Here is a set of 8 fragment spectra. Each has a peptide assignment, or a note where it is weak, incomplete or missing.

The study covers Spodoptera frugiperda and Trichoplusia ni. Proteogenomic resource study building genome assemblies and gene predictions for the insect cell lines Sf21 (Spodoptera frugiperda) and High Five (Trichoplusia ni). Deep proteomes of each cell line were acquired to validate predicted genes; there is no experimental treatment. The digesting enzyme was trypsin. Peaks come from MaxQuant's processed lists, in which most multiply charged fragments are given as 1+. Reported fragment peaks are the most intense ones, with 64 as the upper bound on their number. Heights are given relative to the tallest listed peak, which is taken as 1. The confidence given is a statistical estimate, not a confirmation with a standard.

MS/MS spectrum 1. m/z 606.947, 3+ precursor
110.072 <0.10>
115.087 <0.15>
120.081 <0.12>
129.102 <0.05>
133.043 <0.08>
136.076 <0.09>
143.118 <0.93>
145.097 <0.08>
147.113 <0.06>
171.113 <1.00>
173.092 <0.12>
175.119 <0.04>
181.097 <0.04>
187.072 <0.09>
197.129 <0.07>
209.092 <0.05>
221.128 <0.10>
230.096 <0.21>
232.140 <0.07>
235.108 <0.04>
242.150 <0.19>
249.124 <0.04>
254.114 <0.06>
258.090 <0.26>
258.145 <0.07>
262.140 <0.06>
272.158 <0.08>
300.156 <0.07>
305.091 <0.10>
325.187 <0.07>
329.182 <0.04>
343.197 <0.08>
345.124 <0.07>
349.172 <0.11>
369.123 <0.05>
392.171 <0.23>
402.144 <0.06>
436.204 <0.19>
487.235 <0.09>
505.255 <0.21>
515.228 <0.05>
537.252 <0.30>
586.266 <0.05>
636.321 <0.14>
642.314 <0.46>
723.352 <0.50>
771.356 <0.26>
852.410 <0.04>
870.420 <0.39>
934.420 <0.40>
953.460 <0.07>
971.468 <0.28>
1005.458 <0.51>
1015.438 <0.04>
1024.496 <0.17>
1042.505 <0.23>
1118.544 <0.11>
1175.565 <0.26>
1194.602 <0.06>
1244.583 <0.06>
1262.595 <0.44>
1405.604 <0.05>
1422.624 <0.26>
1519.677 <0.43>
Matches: {"IGEPC(cam)SGLAYEHIC(cam)GR": 0.99}
Ion assignments:
110.072 <0.10> imm H
115.087 <0.15> unassigned
120.081 <0.12> unassigned
129.102 <0.05> unassigned
133.043 <0.08> imm C(cam)
136.076 <0.09> imm Y
143.118 <0.93> a2
145.097 <0.08> unassigned
147.113 <0.06> unassigned
171.113 <1.00> b2
173.092 <0.12> unassigned
175.119 <0.04> y1
181.097 <0.04> unassigned
187.072 <0.09> internal GE
197.129 <0.07> unassigned
209.092 <0.05> unassigned
221.128 <0.10> unassigned
230.096 <0.21> internal PC(cam)-28
232.140 <0.07> y2
235.108 <0.04> internal AY
242.150 <0.19> internal GLA
249.124 <0.04> unassigned
254.114 <0.06> unassigned
258.090 <0.26> internal PC(cam)
258.145 <0.07> internal SGL
262.140 <0.06> unassigned
272.158 <0.08> a3
300.156 <0.07> b3
305.091 <0.10> internal C(cam)SG
325.187 <0.07> unassigned
329.182 <0.04> internal SGLA
343.197 <0.08> unassigned
345.124 <0.07> internal PC(cam)S
349.172 <0.11> unassigned
369.123 <0.05> unassigned
392.171 <0.23> y3
402.144 <0.06> internal PC(cam)SG
436.204 <0.19> unassigned
487.235 <0.09> unassigned
505.255 <0.21> y4
515.228 <0.05> internal PC(cam)SGL
537.252 <0.30> unassigned
586.266 <0.05> internal PC(cam)SGLA
636.321 <0.14> unassigned
642.314 <0.46> y5
723.352 <0.50> unassigned
771.356 <0.26> y6
852.410 <0.04> unassigned
870.420 <0.39> unassigned
934.420 <0.40> y7
953.460 <0.07> unassigned
971.468 <0.28> unassigned
1005.458 <0.51> y8
1015.438 <0.04> unassigned
1024.496 <0.17> unassigned
1042.505 <0.23> unassigned
1118.544 <0.11> y9
1175.565 <0.26> y10
1194.602 <0.06> unassigned
1244.583 <0.06> y11-18
1262.595 <0.44> y11
1405.604 <0.05> y12-17
1422.624 <0.26> y12
1519.677 <0.43> y13

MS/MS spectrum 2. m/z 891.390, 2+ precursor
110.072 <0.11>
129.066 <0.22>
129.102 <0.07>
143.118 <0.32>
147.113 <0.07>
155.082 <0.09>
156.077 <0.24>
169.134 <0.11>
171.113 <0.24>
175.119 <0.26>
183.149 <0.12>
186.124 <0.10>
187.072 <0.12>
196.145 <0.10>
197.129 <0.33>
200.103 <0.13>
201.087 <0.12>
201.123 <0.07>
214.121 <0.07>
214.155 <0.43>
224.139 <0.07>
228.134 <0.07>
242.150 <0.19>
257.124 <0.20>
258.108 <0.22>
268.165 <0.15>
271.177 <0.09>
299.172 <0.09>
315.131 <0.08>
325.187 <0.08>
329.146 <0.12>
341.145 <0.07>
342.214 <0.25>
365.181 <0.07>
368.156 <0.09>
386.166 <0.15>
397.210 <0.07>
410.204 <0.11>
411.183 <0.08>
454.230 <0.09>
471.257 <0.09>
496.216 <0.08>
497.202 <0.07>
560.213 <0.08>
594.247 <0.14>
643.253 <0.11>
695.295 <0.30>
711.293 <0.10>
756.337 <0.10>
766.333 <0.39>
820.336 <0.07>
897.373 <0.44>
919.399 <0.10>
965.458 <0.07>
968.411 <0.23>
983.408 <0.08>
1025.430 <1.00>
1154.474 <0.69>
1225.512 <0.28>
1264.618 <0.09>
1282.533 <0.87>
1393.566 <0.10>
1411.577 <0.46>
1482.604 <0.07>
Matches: {"GIAGAEGAEGAMATC(cam)C(cam)VR picked at isotope +1": 0.99}
Ion assignments:
110.072 <0.11> unassigned
129.066 <0.22> internal AG
129.102 <0.07> unassigned
143.118 <0.32> a2
147.113 <0.07> unassigned
155.082 <0.09> unassigned
156.077 <0.24> unassigned
169.134 <0.11> unassigned
171.113 <0.24> b2
175.119 <0.26> y1
183.149 <0.12> unassigned
186.124 <0.10> unassigned
187.072 <0.12> internal EG
196.145 <0.10> unassigned
197.129 <0.33> unassigned
200.103 <0.13> internal AGA
201.087 <0.12> internal AE
201.123 <0.07> unassigned
214.121 <0.07> unassigned
214.155 <0.43> a3
224.139 <0.07> b3-18
228.134 <0.07> unassigned
242.150 <0.19> b3
257.124 <0.20> unassigned
258.108 <0.22> internal GAE
268.165 <0.15> unassigned
271.177 <0.09> a4
299.172 <0.09> b4
315.131 <0.08> internal GAEG
325.187 <0.08> unassigned
329.146 <0.12> internal AGAE
341.145 <0.07> unassigned
342.214 <0.25> unassigned
365.181 <0.07> unassigned
368.156 <0.09> unassigned
386.166 <0.15> unassigned
397.210 <0.07> unassigned
410.204 <0.11> unassigned
411.183 <0.08> unassigned
454.230 <0.09> unassigned
471.257 <0.09> unassigned
496.216 <0.08> unassigned
497.202 <0.07> unassigned
560.213 <0.08> unassigned
594.247 <0.14> y4
643.253 <0.11> unassigned
695.295 <0.30> y5
711.293 <0.10> unassigned
756.337 <0.10> unassigned
766.333 <0.39> y6
820.336 <0.07> unassigned
897.373 <0.44> y7
919.399 <0.10> unassigned
965.458 <0.07> unassigned
968.411 <0.23> y8
983.408 <0.08> unassigned
1025.430 <1.00> y9
1154.474 <0.69> y10
1225.512 <0.28> y11
1264.618 <0.09> unassigned
1282.533 <0.87> y12
1393.566 <0.10> y13-18
1411.577 <0.46> y13
1482.604 <0.07> y14

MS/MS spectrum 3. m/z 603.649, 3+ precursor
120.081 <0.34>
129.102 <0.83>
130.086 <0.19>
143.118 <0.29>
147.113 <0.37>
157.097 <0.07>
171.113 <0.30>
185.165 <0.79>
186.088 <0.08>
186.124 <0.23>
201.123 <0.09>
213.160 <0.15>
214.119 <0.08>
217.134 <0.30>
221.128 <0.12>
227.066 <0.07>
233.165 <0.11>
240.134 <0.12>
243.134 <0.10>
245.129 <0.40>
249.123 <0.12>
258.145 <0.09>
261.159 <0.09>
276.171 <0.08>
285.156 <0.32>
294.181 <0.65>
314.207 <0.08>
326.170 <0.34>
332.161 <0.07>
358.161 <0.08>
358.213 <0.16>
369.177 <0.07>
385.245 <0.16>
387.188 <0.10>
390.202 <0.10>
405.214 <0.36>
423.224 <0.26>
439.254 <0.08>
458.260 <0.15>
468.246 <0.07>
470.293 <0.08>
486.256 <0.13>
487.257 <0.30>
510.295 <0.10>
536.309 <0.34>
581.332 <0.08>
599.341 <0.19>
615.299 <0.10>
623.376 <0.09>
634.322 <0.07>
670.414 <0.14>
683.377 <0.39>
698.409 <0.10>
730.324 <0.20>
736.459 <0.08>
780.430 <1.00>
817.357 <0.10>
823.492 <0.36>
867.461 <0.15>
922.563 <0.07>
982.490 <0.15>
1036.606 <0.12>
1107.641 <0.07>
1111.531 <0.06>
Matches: {"VIKEEVEDSPFIEFK": 0.99}
Ion assignments:
120.081 <0.34> imm F
129.102 <0.83> y1-18
130.086 <0.19> y1-17
143.118 <0.29> unassigned
147.113 <0.37> y1
157.097 <0.07> unassigned
171.113 <0.30> unassigned
185.165 <0.79> a2
186.088 <0.08> unassigned
186.124 <0.23> unassigned
201.123 <0.09> unassigned
213.160 <0.15> b2
214.119 <0.08> unassigned
217.134 <0.30> internal PF-28
221.128 <0.12> unassigned
227.066 <0.07> unassigned
233.165 <0.11> internal FI-28
240.134 <0.12> internal KE-18
243.134 <0.10> internal IE
245.129 <0.40> internal PF
249.123 <0.12> unassigned
258.145 <0.09> internal KE
261.159 <0.09> internal FI
276.171 <0.08> y2-18
285.156 <0.32> unassigned
294.181 <0.65> y2
314.207 <0.08> unassigned
326.170 <0.34> unassigned
332.161 <0.07> internal SPF
358.161 <0.08> internal EEV
358.213 <0.16> internal PFI
369.177 <0.07> internal KEE-18
385.245 <0.16> unassigned
387.188 <0.10> internal KEE
390.202 <0.10> internal FIE
405.214 <0.36> y3-18
423.224 <0.26> y3
439.254 <0.08> unassigned
458.260 <0.15> unassigned
468.246 <0.07> unassigned
470.293 <0.08> b4
486.256 <0.13> internal KEEV
487.257 <0.30> internal PFIE
510.295 <0.10> unassigned
536.309 <0.34> y4
581.332 <0.08> b5-18
599.341 <0.19> b5
615.299 <0.10> unassigned
623.376 <0.09> unassigned
634.322 <0.07> internal PFIEF
670.414 <0.14> a6
683.377 <0.39> y5
698.409 <0.10> b6
730.324 <0.20> unassigned
736.459 <0.08> unassigned
780.430 <1.00> y6
817.357 <0.10> unassigned
823.492 <0.36> unassigned
867.461 <0.15> y7
922.563 <0.07> unassigned
982.490 <0.15> y8
1036.606 <0.12> unassigned
1107.641 <0.07> unassigned
1111.531 <0.06> y9

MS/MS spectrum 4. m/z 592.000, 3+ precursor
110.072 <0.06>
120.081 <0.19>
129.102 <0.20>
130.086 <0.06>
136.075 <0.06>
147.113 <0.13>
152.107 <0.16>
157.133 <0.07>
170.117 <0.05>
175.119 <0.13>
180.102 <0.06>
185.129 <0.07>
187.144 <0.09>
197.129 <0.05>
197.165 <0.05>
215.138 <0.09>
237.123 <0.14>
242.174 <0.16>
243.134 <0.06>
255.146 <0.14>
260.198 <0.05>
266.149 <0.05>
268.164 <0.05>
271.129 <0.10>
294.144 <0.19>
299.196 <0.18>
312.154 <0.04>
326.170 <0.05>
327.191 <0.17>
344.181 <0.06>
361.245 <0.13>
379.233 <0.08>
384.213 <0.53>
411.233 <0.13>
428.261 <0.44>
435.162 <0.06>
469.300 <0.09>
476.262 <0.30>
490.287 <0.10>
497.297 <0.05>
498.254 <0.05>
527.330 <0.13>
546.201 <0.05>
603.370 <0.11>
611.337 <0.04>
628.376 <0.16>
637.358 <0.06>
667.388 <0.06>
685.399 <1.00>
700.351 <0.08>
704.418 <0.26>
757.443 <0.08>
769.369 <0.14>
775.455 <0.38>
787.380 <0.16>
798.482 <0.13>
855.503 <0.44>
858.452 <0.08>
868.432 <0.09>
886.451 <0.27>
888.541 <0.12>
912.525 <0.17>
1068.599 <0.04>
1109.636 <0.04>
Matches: {"KILDDDSVIATLETLK": 0.99}
Ion assignments:
110.072 <0.06> unassigned
120.081 <0.19> unassigned
129.102 <0.20> y1-18
130.086 <0.06> y1-17
136.075 <0.06> unassigned
147.113 <0.13> y1
152.107 <0.16> unassigned
157.133 <0.07> unassigned
170.117 <0.05> unassigned
175.119 <0.13> unassigned
180.102 <0.06> unassigned
185.129 <0.07> unassigned
187.144 <0.09> unassigned
197.129 <0.05> unassigned
197.165 <0.05> unassigned
215.138 <0.09> unassigned
237.123 <0.14> unassigned
242.174 <0.16> unassigned
243.134 <0.06> unassigned
255.146 <0.14> unassigned
260.198 <0.05> y2
266.149 <0.05> unassigned
268.164 <0.05> unassigned
271.129 <0.10> unassigned
294.144 <0.19> unassigned
299.196 <0.18> unassigned
312.154 <0.04> unassigned
326.170 <0.05> internal TLE-18
327.191 <0.17> unassigned
344.181 <0.06> internal TLE
361.245 <0.13> y3
379.233 <0.08> unassigned
384.213 <0.53> unassigned
411.233 <0.13> unassigned
428.261 <0.44> unassigned
435.162 <0.06> unassigned
469.300 <0.09> unassigned
476.262 <0.30> unassigned
490.287 <0.10> y4
497.297 <0.05> unassigned
498.254 <0.05> unassigned
527.330 <0.13> unassigned
546.201 <0.05> unassigned
603.370 <0.11> y5
611.337 <0.04> unassigned
628.376 <0.16> unassigned
637.358 <0.06> unassigned
667.388 <0.06> unassigned
685.399 <1.00> unassigned
700.351 <0.08> b6
704.418 <0.26> y6
757.443 <0.08> y7-18
769.369 <0.14> b7-18
775.455 <0.38> y7
787.380 <0.16> b7
798.482 <0.13> unassigned
855.503 <0.44> unassigned
858.452 <0.08> a8
868.432 <0.09> unassigned
886.451 <0.27> b8
888.541 <0.12> y8
912.525 <0.17> unassigned
1068.599 <0.04> unassigned
1109.636 <0.04> unassigned

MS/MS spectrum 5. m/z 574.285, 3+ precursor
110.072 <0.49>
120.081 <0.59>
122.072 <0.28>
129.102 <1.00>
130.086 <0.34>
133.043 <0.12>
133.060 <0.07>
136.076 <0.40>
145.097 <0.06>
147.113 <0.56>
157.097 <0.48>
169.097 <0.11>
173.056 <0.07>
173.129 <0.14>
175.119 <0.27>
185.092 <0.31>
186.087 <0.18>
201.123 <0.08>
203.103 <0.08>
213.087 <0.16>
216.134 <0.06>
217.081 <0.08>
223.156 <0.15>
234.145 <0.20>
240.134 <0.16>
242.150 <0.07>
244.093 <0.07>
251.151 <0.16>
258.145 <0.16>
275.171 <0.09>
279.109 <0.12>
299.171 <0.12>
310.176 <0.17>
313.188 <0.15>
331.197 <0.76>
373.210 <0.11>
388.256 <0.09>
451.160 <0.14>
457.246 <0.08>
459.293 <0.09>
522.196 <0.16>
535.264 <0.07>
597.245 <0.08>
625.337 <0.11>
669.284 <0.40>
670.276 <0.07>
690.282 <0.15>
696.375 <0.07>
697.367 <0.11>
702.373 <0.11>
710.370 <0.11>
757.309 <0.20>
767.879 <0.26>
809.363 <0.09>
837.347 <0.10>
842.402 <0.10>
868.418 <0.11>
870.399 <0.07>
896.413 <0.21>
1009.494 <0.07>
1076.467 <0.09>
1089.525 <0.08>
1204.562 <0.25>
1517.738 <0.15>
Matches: {"SPDADRDIFNEKPSK picked at isotope +2": 0.99}
Ion assignments:
110.072 <0.49> unassigned
120.081 <0.59> imm F
122.072 <0.28> unassigned
129.102 <1.00> y1-18
130.086 <0.34> y1-17
133.043 <0.12> unassigned
133.060 <0.07> unassigned
136.076 <0.40> unassigned
145.097 <0.06> unassigned
147.113 <0.56> y1
157.097 <0.48> a2
169.097 <0.11> unassigned
173.056 <0.07> unassigned
173.129 <0.14> unassigned
175.119 <0.27> unassigned
185.092 <0.31> b2
186.087 <0.18> unassigned
201.123 <0.08> unassigned
203.103 <0.08> unassigned
213.087 <0.16> unassigned
216.134 <0.06> y2-18
217.081 <0.08> unassigned
223.156 <0.15> unassigned
234.145 <0.20> y2
240.134 <0.16> unassigned
242.150 <0.07> unassigned
244.093 <0.07> unassigned
251.151 <0.16> unassigned
258.145 <0.16> unassigned
275.171 <0.09> unassigned
279.109 <0.12> unassigned
299.171 <0.12> unassigned
310.176 <0.17> unassigned
313.188 <0.15> y3-18
331.197 <0.76> y3
373.210 <0.11> unassigned
388.256 <0.09> unassigned
451.160 <0.14> unassigned
457.246 <0.08> unassigned
459.293 <0.09> y4
522.196 <0.16> unassigned
535.264 <0.07> unassigned
597.245 <0.08> unassigned
625.337 <0.11> unassigned
669.284 <0.40> unassigned
670.276 <0.07> internal PDADRD
690.282 <0.15> unassigned
696.375 <0.07> unassigned
697.367 <0.11> unassigned
702.373 <0.11> y6
710.370 <0.11> y12^2
757.309 <0.20> b7
767.879 <0.26> y13^2
809.363 <0.09> unassigned
837.347 <0.10> unassigned
842.402 <0.10> a8
868.418 <0.11> unassigned
870.399 <0.07> b8
896.413 <0.21> unassigned
1009.494 <0.07> unassigned
1076.467 <0.09> unassigned
1089.525 <0.08> unassigned
1204.562 <0.25> unassigned
1517.738 <0.15> unassigned

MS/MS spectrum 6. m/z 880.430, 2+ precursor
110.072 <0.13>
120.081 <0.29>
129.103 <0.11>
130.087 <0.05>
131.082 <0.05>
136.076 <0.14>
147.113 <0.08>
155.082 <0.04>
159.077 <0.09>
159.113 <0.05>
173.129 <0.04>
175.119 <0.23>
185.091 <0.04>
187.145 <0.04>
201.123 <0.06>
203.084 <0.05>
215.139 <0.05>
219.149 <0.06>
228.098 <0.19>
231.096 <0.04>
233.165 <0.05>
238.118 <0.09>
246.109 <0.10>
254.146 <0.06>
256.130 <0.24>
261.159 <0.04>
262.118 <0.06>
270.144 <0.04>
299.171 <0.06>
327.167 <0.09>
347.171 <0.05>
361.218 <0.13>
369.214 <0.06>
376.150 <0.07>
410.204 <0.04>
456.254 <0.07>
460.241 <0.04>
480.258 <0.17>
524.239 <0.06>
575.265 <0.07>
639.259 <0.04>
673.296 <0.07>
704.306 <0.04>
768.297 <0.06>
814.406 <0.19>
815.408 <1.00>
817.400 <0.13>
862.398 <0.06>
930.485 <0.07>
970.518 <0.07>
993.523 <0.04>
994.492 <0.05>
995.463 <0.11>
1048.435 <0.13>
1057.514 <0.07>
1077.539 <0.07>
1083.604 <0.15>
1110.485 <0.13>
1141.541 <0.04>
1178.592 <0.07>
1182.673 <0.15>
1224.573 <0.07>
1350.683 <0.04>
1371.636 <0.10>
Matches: {"SASVTATFILEDM(ox)TEK picked at isotope +1": 0.99}
Ion assignments:
110.072 <0.13> unassigned
120.081 <0.29> imm F
129.103 <0.11> y1-18
130.087 <0.05> y1-17
131.082 <0.05> a2
136.076 <0.14> unassigned
147.113 <0.08> y1
155.082 <0.04> unassigned
159.077 <0.09> b2
159.113 <0.05> unassigned
173.129 <0.04> unassigned
175.119 <0.23> unassigned
185.091 <0.04> unassigned
187.145 <0.04> unassigned
201.123 <0.06> unassigned
203.084 <0.05> unassigned
215.139 <0.05> unassigned
219.149 <0.06> unassigned
228.098 <0.19> b3-18
231.096 <0.04> unassigned
233.165 <0.05> unassigned
238.118 <0.09> unassigned
246.109 <0.10> b3
254.146 <0.06> unassigned
256.130 <0.24> unassigned
261.159 <0.04> unassigned
262.118 <0.06> unassigned
270.144 <0.04> unassigned
299.171 <0.06> unassigned
327.167 <0.09> b4-18
347.171 <0.05> unassigned
361.218 <0.13> unassigned
369.214 <0.06> unassigned
376.150 <0.07> unassigned
410.204 <0.04> unassigned
456.254 <0.07> unassigned
460.241 <0.04> y4-64
480.258 <0.17> unassigned
524.239 <0.06> y4
575.265 <0.07> y5-64
639.259 <0.04> y5
673.296 <0.07> unassigned
704.306 <0.04> y6-64
768.297 <0.06> y6
814.406 <0.19> unassigned
815.408 <1.00> unassigned
817.400 <0.13> y7-64
862.398 <0.06> unassigned
930.485 <0.07> unassigned
970.518 <0.07> unassigned
993.523 <0.04> unassigned
994.492 <0.05> y8
995.463 <0.11> unassigned
1048.435 <0.13> unassigned
1057.514 <0.07> unassigned
1077.539 <0.07> unassigned
1083.604 <0.15> unassigned
1110.485 <0.13> unassigned
1141.541 <0.04> y9
1178.592 <0.07> y10-64
1182.673 <0.15> unassigned
1224.573 <0.07> y10-18
1350.683 <0.04> y12-64
1371.636 <0.10> unassigned

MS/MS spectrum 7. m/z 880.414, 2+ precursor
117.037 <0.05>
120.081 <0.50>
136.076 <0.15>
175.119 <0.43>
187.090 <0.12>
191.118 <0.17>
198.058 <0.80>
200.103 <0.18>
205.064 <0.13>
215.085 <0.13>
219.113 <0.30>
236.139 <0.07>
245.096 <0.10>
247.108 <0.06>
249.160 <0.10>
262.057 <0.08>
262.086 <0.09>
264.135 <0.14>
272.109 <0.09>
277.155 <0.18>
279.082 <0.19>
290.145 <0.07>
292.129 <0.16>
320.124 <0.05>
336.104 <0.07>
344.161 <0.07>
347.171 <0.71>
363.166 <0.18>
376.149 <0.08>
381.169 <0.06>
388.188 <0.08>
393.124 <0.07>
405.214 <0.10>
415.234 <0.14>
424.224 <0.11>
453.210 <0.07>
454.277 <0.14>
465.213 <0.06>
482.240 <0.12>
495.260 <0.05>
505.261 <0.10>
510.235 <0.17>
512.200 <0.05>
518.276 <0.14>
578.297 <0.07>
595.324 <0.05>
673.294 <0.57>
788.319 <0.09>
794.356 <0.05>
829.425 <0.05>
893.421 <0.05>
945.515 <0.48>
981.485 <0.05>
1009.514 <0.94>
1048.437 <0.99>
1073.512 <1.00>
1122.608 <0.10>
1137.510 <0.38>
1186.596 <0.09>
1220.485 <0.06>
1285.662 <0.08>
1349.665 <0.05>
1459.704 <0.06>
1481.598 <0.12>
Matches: {"FAQYLPMVM(diox)EPVM(ox)R": 0.30, "FAQYLPM(diox)VMEPVM(ox)R": 0.10, "another sequence or form": 0.60}
The peaks do not settle the modification site.
Ion assignments for the leading candidate:
117.037 <0.05> unassigned
120.081 <0.50> imm F
136.076 <0.15> imm Y
175.119 <0.43> y1
187.090 <0.12> unassigned
191.118 <0.17> a2
198.058 <0.80> unassigned
200.103 <0.18> unassigned
205.064 <0.13> unassigned
215.085 <0.13> unassigned
219.113 <0.30> b2
236.139 <0.07> unassigned
245.096 <0.10> unassigned
247.108 <0.06> unassigned
249.160 <0.10> unassigned
262.057 <0.08> unassigned
262.086 <0.09> unassigned
264.135 <0.14> unassigned
272.109 <0.09> unassigned
277.155 <0.18> unassigned
279.082 <0.19> unassigned
290.145 <0.07> unassigned
292.129 <0.16> unassigned
320.124 <0.05> unassigned
336.104 <0.07> unassigned
344.161 <0.07> unassigned
347.171 <0.71> b3
363.166 <0.18> internal AQY
376.149 <0.08> unassigned
381.169 <0.06> unassigned
388.188 <0.08> unassigned
393.124 <0.07> unassigned
405.214 <0.10> internal QYL
415.234 <0.14> unassigned
424.224 <0.11> unassigned
453.210 <0.07> unassigned
454.277 <0.14> y4-64
465.213 <0.06> unassigned
482.240 <0.12> a4
495.260 <0.05> unassigned
505.261 <0.10> unassigned
510.235 <0.17> b4
512.200 <0.05> unassigned
518.276 <0.14> y4
578.297 <0.07> unassigned
595.324 <0.05> unassigned
673.294 <0.57> unassigned
788.319 <0.09> unassigned
794.356 <0.05> unassigned
829.425 <0.05> unassigned
893.421 <0.05> unassigned
945.515 <0.48> unassigned
981.485 <0.05> unassigned
1009.514 <0.94> unassigned
1048.437 <0.99> unassigned
1073.512 <1.00> y9-64
1122.608 <0.10> unassigned
1137.510 <0.38> y9
1186.596 <0.09> y10-64
1220.485 <0.06> unassigned
1285.662 <0.08> unassigned
1349.665 <0.05> y11-64
1459.704 <0.06> unassigned
1481.598 <0.12> unassigned

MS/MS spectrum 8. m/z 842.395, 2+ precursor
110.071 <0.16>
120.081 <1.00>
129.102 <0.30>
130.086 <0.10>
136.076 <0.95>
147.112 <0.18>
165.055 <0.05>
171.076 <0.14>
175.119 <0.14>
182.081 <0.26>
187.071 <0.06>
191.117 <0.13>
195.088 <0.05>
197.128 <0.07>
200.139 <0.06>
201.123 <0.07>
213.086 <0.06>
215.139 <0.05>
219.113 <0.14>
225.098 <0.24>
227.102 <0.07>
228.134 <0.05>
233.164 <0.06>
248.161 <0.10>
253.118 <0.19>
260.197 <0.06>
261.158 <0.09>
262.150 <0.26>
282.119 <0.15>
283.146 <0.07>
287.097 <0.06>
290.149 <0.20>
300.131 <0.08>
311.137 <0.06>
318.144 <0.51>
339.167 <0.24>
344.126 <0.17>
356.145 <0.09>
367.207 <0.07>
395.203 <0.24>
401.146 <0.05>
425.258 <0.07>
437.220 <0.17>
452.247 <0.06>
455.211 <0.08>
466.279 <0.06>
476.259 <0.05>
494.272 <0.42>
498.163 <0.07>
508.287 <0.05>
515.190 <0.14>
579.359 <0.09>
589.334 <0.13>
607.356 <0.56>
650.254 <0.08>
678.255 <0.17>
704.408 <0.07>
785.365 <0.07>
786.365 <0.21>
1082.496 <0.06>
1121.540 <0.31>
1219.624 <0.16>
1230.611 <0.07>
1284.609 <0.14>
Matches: {"SHGLVLPMDGNYFAY": 0.99}
Ion assignments:
110.071 <0.16> imm H
120.081 <1.00> imm F
129.102 <0.30> unassigned
130.086 <0.10> unassigned
136.076 <0.95> imm Y
147.112 <0.18> unassigned
165.055 <0.05> unassigned
171.076 <0.14> unassigned
175.119 <0.14> unassigned
182.081 <0.26> y1
187.071 <0.06> unassigned
191.117 <0.13> internal FA-28
195.088 <0.05> internal HG
197.128 <0.07> unassigned
200.139 <0.06> unassigned
201.123 <0.07> unassigned
213.086 <0.06> unassigned
215.139 <0.05> unassigned
219.113 <0.14> internal FA
225.098 <0.24> b2
227.102 <0.07> unassigned
228.134 <0.05> unassigned
233.164 <0.06> unassigned
248.161 <0.10> unassigned
253.118 <0.19> y2
260.197 <0.06> unassigned
261.158 <0.09> unassigned
262.150 <0.26> unassigned
282.119 <0.15> b3
283.146 <0.07> internal YF-28
287.097 <0.06> internal DGN
290.149 <0.20> unassigned
300.131 <0.08> unassigned
311.137 <0.06> internal YF
318.144 <0.51> unassigned
339.167 <0.24> unassigned
344.126 <0.17> internal PMD
356.145 <0.09> unassigned
367.207 <0.07> a4
395.203 <0.24> b4
401.146 <0.05> internal PMDG
425.258 <0.07> unassigned
437.220 <0.17> unassigned
452.247 <0.06> unassigned
455.211 <0.08> unassigned
466.279 <0.06> a5
476.259 <0.05> b5-18
494.272 <0.42> b5
498.163 <0.07> unassigned
508.287 <0.05> unassigned
515.190 <0.14> internal PMDGN
579.359 <0.09> a6
589.334 <0.13> unassigned
607.356 <0.56> b6
650.254 <0.08> unassigned
678.255 <0.17> internal PMDGNY
704.408 <0.07> b7
785.365 <0.07> unassigned
786.365 <0.21> unassigned
1082.496 <0.06> unassigned
1121.540 <0.31> b11
1219.624 <0.16> unassigned
1230.611 <0.07> unassigned
1284.609 <0.14> b12